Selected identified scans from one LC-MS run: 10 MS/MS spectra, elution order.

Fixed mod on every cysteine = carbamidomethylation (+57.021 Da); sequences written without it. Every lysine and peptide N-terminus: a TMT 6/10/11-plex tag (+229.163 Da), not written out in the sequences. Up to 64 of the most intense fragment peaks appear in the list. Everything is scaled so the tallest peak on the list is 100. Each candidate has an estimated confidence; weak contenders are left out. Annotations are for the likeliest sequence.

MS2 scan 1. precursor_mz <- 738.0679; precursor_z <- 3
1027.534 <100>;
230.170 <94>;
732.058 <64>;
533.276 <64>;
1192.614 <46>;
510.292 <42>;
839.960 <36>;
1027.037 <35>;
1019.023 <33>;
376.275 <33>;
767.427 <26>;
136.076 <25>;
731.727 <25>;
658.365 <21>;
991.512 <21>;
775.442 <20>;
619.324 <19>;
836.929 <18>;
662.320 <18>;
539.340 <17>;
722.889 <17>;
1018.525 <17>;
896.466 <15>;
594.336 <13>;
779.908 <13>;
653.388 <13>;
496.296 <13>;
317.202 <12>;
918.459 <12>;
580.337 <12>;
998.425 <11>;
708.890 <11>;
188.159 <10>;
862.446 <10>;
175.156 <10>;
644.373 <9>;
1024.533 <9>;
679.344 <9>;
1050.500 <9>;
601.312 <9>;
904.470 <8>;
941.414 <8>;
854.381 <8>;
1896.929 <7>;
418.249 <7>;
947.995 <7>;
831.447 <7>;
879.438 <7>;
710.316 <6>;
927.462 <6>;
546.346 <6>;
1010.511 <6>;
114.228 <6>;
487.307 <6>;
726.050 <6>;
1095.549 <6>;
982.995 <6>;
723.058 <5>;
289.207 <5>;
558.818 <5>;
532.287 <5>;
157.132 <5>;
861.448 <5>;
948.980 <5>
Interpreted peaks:
imm Y: 136.076
whole tag: 230.170
a_1+: 289.207
b_1+: 317.202
y_1+: 376.275
b_2+: 418.249
internal EK: 487.307
b_5++: 510.292
b_3+: 533.276
y_2+: 539.340
b_6++: 558.818
b_7++: 594.336
b_8++: 658.365
b_4+: 662.320
b_9++: 722.889
parent-H2O+++: 731.727
parent-NH3+++: 732.058
y_4+: 767.427
y_9++: 775.442
b_10++: 779.908
y_10-NH3++: 831.447
b_11++: 836.929
y_10++: 839.960
y_5-NH3+: 879.438
y_5+: 896.466
b_12++: 918.459
y_12++: 947.995
y_6+: 1024.533
y_8+: 1192.614
Assignment: STDEKPAQENNYK with an M+1 precursor [99%]
Modified residues: only the fixed ones

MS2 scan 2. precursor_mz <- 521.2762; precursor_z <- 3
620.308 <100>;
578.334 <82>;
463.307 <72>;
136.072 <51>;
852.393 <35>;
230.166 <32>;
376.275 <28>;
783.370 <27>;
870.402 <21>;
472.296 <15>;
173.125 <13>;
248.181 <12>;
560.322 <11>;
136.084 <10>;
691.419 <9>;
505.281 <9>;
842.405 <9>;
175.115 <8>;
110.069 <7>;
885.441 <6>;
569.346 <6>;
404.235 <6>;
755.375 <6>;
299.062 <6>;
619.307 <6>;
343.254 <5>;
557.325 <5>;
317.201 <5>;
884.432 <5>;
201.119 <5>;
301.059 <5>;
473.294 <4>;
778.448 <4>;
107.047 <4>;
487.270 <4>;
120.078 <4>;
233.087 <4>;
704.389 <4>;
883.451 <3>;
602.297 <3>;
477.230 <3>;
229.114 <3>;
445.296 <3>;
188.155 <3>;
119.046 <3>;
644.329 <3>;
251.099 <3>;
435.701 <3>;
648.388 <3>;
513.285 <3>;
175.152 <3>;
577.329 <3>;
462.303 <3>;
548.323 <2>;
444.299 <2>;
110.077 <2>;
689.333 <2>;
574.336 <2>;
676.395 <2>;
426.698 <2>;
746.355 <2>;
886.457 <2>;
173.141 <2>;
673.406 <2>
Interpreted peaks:
b_1+: 317.201
y_1+: 376.275
b_2+: 404.235
y_2-H2O+: 445.296
y_2+: 463.307
b_3-H2O+: 487.270
b_3+: 505.281
y_3-H2O+: 560.322
y_3+: 578.334
b_4-H2O+: 602.297
b_4+: 620.308
y_4-H2O+: 673.406
y_4+: 691.419
a_5+: 755.375
y_5+: 778.448
b_5+: 783.370
a_6+: 842.405
b_6-H2O+: 852.393
b_6+: 870.402
Assignment: SSTDYSIDSK with an M+1 precursor [99%]
Modified residues: only the fixed ones

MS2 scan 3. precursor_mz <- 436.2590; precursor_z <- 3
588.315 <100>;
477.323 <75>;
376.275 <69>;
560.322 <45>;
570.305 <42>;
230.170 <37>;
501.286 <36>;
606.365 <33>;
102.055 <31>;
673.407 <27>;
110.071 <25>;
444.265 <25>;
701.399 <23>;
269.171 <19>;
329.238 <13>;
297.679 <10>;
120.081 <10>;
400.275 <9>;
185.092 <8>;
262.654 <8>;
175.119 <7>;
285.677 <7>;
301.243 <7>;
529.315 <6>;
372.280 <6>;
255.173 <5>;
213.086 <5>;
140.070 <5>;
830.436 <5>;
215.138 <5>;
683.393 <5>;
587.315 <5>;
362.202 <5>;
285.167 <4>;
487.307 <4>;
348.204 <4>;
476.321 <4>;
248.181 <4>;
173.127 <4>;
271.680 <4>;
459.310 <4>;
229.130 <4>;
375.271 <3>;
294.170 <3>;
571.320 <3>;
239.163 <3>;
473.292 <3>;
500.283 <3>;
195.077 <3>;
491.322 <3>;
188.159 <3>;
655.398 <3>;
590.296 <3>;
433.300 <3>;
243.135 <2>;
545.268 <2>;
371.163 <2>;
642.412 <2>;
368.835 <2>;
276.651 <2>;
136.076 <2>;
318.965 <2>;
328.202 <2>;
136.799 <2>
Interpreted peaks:
imm E: 102.055
internal LE-CO: 215.138
whole tag: 230.170
y_2++: 239.163
internal LE: 243.135
a_1+: 301.243
b_1+: 329.238
y_1+: 376.275
b_2+: 444.265
y_2-H2O+: 459.310
a_3+: 473.292
y_2+: 477.323
b_3+: 501.286
a_4+: 560.322
b_4-H2O+: 570.305
b_4+: 588.315
y_3+: 606.365
a_5+: 673.407
b_5-H2O+: 683.393
b_5+: 701.399
b_6+: 830.436
Assignment: VN(+0.98)GSLETK [99%]
Modified residues: deamidation on N2

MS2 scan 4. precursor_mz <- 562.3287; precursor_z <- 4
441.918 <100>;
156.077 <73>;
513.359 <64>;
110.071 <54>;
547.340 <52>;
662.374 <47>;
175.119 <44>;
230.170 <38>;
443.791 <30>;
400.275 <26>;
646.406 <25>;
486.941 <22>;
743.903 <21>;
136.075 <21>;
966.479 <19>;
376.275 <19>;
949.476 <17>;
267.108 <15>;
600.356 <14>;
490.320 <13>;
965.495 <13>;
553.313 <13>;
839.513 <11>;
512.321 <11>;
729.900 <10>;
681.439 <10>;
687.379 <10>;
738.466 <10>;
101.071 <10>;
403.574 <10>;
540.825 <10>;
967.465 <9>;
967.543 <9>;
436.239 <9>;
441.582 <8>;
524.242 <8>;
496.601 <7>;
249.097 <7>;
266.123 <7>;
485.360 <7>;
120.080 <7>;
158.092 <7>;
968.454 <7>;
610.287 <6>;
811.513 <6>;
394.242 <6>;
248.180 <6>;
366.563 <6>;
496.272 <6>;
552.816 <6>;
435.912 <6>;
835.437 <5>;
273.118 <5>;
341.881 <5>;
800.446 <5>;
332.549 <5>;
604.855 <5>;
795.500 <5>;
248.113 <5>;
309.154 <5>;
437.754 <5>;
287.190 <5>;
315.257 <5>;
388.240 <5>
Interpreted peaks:
imm Q: 101.071
imm H: 110.071
imm Y: 136.075
whole tag: 230.170
b_5+++: 341.881
y_1+: 376.275
b_7+++: 403.574
b_8+++: 441.918
b_4++: 443.791
y_2+: 490.320
b_9+++: 496.272
b_5++: 512.321
b_6++: 540.825
y_3+: 547.340
b_7++: 604.855
y_4+: 646.406
b_8++: 662.374
b_9++: 743.903
b_10++: 800.446
Assignment: ALKDHGQDYLVGNK with an M+1 precursor [99%]
Modified residues: only the fixed ones

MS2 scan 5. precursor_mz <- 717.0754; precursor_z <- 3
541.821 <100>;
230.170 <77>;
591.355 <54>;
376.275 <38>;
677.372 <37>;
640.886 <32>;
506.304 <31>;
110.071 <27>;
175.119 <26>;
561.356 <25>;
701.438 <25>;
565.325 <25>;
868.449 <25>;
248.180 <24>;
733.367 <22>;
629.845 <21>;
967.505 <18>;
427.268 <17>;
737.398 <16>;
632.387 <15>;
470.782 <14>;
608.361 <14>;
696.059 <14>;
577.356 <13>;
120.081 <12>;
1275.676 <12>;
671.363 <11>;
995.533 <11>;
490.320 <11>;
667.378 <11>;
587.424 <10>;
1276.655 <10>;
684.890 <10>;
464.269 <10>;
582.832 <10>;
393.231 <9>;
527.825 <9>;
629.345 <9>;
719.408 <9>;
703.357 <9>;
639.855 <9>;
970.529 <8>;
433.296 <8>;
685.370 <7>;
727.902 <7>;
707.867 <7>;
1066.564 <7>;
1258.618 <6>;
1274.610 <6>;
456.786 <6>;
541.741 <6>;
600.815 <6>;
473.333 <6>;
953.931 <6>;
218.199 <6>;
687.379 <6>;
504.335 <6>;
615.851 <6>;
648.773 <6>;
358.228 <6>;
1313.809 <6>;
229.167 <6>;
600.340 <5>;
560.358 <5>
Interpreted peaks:
imm H: 110.071
whole tag: 230.170
y_1+: 376.275
b_3++: 427.268
b_4++: 470.782
b_5++: 506.304
b_6++: 541.821
b_7-NH3++: 582.832
b_1+: 587.424
b_7++: 591.355
y_3+: 608.361
b_8-NH3++: 632.387
b_8++: 640.886
y_4-H2O+: 719.408
y_4+: 737.398
y_5+: 868.449
y_6+: 967.505
y_7+: 1066.564
Assignment: KHESAAVVMETMK with an M+1 precursor [99%]
Modified residues: only the fixed ones

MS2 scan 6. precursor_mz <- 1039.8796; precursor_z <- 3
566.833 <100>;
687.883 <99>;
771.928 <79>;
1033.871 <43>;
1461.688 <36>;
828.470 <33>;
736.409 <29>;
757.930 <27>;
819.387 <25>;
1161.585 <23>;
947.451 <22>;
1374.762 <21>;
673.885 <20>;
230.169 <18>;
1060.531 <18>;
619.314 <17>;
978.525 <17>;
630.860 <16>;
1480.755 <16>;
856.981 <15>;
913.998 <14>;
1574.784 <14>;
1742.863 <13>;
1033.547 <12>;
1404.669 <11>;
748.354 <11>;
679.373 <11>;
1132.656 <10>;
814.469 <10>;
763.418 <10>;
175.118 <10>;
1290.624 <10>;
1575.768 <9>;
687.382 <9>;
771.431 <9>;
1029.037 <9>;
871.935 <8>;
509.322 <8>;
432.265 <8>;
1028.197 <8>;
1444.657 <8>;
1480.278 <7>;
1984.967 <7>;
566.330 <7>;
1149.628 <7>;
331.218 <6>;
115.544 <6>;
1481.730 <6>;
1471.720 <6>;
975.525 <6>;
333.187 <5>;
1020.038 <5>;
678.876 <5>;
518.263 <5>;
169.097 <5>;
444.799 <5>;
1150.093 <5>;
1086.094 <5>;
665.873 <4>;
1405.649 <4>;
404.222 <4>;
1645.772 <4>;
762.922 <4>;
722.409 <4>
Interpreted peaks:
internal PA: 169.097
y_1+: 175.118
whole tag: 230.169
b_1+: 331.218
y_3+: 333.187
y_4+: 404.222
b_2+: 432.265
b_4++: 444.799
b_5++: 509.322
y_5+: 518.263
b_6++: 566.833
y_6+: 619.314
b_7++: 630.860
b_8-H2O++: 678.876
b_8-NH3++: 679.373
b_8++: 687.883
b_9++: 736.409
y_7+: 748.354
b_10-H2O++: 762.922
b_10-NH3++: 763.418
b_10++: 771.928
y_8+: 819.387
b_11++: 828.470
b_12++: 856.981
y_17++: 871.935
b_13++: 913.998
y_9+: 947.451
b_14++: 978.525
b_15-H2O++: 1020.038
b_15++: 1029.037
parent-H2O+++: 1033.547
parent-NH3+++: 1033.871
y_10+: 1060.531
b_6+: 1132.656
b_17++: 1149.628
y_11+: 1161.585
y_12+: 1290.624
b_8+: 1374.762
y_13+: 1404.669
y_14-NH3+: 1444.657
y_14+: 1461.688
y_15+: 1574.784
y_17+: 1742.863
y_19+: 1984.967
Assignment: TTVKEDQNPALGNETLQAETNASAR with an M+1 precursor [99%]
Modified residues: only the fixed ones

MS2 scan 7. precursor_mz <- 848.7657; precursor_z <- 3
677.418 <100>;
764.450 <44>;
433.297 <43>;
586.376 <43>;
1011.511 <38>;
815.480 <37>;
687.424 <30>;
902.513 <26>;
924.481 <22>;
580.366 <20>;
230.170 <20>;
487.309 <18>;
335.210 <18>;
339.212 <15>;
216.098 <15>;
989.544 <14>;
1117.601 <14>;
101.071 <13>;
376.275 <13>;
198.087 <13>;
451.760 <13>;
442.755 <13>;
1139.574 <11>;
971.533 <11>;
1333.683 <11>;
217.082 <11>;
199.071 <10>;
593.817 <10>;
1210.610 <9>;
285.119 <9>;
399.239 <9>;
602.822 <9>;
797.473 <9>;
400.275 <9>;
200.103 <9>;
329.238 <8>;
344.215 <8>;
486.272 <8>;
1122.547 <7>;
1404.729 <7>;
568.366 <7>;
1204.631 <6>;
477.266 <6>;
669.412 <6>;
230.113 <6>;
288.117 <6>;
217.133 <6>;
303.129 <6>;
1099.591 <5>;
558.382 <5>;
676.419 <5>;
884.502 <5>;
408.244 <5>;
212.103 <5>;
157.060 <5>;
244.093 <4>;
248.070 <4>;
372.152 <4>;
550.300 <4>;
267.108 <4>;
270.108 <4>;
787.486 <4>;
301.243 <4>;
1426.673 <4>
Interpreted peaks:
imm Q: 101.071
internal QS-H2O: 198.087
internal SE-H2O: 199.071
internal AQ: 200.103
internal TQ-H2O: 212.103
internal QS: 216.098
internal SE: 217.082
internal TQ: 230.113
whole tag: 230.170
internal SC: 248.070
internal SEA-H2O: 270.108
internal QSS-H2O: 285.119
internal SEA: 288.117
a_1+: 301.243
internal QSS: 303.129
b_1+: 329.238
y_4++: 339.212
y_1+: 376.275
b_2+: 400.275
y_2+: 433.297
b_3+: 487.309
a_4+: 558.382
b_4-H2O+: 568.366
y_3+: 580.366
b_4+: 586.376
b_5-H2O+: 669.412
y_4+: 677.418
b_5+: 687.424
y_5+: 764.450
a_6+: 787.486
b_6-H2O+: 797.473
b_6+: 815.480
b_7-H2O+: 884.502
b_7+: 902.513
y_6+: 924.481
b_8-H2O+: 971.533
b_8+: 989.544
y_7+: 1011.511
b_9-H2O+: 1099.591
b_9+: 1117.601
y_8-NH3+: 1122.547
y_8+: 1139.574
b_10+: 1204.631
y_9+: 1210.610
b_11+: 1333.683
y_11+: 1426.673
Assignment: VASVTQSSQSEAQSCSPFGK with an M+1 precursor [99%]
Modified residues: only the fixed ones

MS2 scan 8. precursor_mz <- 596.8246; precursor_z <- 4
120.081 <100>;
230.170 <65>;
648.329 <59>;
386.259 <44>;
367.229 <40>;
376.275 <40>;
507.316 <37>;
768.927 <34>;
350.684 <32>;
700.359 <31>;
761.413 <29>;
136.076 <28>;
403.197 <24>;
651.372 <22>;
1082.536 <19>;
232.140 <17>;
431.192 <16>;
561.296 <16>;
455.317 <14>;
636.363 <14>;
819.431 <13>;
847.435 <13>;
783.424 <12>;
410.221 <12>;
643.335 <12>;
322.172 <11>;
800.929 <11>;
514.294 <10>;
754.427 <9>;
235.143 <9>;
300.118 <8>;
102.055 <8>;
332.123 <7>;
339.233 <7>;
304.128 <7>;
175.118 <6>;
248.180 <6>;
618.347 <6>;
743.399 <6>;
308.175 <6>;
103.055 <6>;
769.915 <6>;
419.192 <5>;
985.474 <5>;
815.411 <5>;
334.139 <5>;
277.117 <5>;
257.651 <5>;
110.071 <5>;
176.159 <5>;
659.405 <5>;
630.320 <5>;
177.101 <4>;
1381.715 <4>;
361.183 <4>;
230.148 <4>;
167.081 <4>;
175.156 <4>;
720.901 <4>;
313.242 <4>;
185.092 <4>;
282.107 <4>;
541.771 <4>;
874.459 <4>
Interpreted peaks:
imm E: 102.055
imm H: 110.071
imm F: 120.081
internal PS-H2O: 167.081
internal PS: 185.092
whole tag: 230.170
b_2++: 257.651
internal FE: 277.117
internal PSD-H2O: 282.107
internal PSD: 300.118
b_3++: 322.172
internal FEG: 334.139
a_1+: 339.233
b_4++: 350.684
b_1+: 367.229
y_1+: 376.275
internal EGFP: 431.192
internal PK: 455.317
y_2+: 507.316
b_2+: 514.294
y_7++: 541.771
y_3-H2O+: 618.347
y_3+: 636.363
b_3+: 643.335
b_7++: 651.372
internal GFPK: 659.405
b_4+: 700.359
internal PKPSD: 754.427
y_9++: 768.927
y_4+: 783.424
b_10++: 800.929
a_5+: 819.431
b_5+: 847.435
b_11++: 874.459
y_6+: 985.474
y_7+: 1082.536
Assignment: HFEGFPKPSDFEMK with an M+1 precursor [99%]
Modified residues: only the fixed ones

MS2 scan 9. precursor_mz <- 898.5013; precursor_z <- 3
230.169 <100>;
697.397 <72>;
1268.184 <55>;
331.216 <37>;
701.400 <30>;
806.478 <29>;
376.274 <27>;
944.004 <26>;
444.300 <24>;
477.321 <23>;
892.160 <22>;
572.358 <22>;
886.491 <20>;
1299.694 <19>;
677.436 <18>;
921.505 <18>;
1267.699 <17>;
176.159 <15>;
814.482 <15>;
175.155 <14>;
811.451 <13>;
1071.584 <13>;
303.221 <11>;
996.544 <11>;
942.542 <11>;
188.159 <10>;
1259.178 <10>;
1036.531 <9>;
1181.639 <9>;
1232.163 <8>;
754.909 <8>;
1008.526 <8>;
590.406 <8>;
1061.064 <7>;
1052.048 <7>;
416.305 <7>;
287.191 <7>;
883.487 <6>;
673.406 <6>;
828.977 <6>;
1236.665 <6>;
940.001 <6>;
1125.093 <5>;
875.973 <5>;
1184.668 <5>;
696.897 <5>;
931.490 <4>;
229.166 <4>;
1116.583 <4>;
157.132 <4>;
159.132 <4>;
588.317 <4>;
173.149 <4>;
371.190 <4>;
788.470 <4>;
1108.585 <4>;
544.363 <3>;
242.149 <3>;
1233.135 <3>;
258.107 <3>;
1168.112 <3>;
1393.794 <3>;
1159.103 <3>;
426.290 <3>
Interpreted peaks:
whole tag: 230.169
internal LQ: 242.149
internal QE: 258.107
y_3-NH3++: 287.191
a_1+: 303.221
b_1+: 331.216
internal LQE: 371.190
y_1+: 376.274
a_2+: 416.305
b_2-H2O+: 426.290
b_2+: 444.300
y_2+: 477.321
a_3+: 544.363
b_3+: 572.358
internal DKD: 588.317
y_3+: 590.406
a_4+: 673.406
y_4+: 677.436
y_8++: 697.397
b_4+: 701.400
y_9++: 754.909
y_5-H2O+: 788.470
y_5+: 806.478
y_10++: 811.451
b_5+: 814.482
b_10++: 828.977
y_11++: 875.973
b_11++: 886.491
parent-H2O+++: 892.160
y_6+: 921.505
y_12-NH3++: 931.490
y_12++: 940.001
b_6+: 942.542
b_12++: 944.004
y_13++: 996.544
b_13++: 1008.526
y_7+: 1036.531
b_14++: 1052.048
y_14++: 1061.064
b_7+: 1071.584
b_15++: 1108.585
y_15-NH3++: 1116.583
y_15++: 1125.093
b_16++: 1159.103
y_16++: 1181.639
b_8+: 1184.668
b_9+: 1299.694
y_8+: 1393.794
Assignment: TLQELQELDKDDESLTK with an M+1 precursor [99%]
Modified residues: only the fixed ones

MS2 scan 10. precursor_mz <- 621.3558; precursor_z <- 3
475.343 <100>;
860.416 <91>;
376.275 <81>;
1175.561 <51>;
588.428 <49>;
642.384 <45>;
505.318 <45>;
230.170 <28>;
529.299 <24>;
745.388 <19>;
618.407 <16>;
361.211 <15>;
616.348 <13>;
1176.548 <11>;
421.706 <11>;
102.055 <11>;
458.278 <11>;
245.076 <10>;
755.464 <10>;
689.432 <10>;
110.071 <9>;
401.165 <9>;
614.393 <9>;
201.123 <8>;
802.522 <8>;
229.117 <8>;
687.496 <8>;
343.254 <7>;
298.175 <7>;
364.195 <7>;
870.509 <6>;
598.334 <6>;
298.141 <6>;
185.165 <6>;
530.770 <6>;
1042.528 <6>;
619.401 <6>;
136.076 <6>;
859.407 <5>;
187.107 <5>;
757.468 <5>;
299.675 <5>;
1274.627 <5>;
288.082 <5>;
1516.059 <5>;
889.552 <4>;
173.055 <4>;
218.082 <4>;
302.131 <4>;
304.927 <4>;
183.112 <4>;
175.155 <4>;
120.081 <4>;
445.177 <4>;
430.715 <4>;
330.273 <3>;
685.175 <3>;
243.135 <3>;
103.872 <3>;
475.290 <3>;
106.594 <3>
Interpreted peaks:
imm E: 102.055
internal N(+0.98)G: 173.055
internal LS-H2O: 183.112
internal LS: 201.123
internal DL: 229.117
whole tag: 230.170
internal ED: 245.076
b_1+: 343.254
y_1+: 376.275
b_2+: 458.278
y_2+: 475.343
y_3+: 588.428
b_4-H2O+: 598.334
b_4+: 616.348
y_4+: 687.496
b_5+: 745.388
y_5+: 802.522
b_6+: 860.416
y_6+: 889.552
b_8-H2O+: 1042.528
b_9+: 1175.561
b_10+: 1274.627
Assignment: LN(+0.98)GTEDLSDVIVK [99%]
Modified residues: deamidation on N2

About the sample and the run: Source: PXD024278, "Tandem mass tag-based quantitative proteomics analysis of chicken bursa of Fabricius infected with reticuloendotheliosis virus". The sample under study is from Gallus gallus. Experimental condition: strain: specific-pathogen-free chicken; material: bursa of Fabricius; fraction: 5. Proteins were digested with trypsin. Tandem mass spectra were obtained on Q Exactive Plus by means of HCD fragmentation.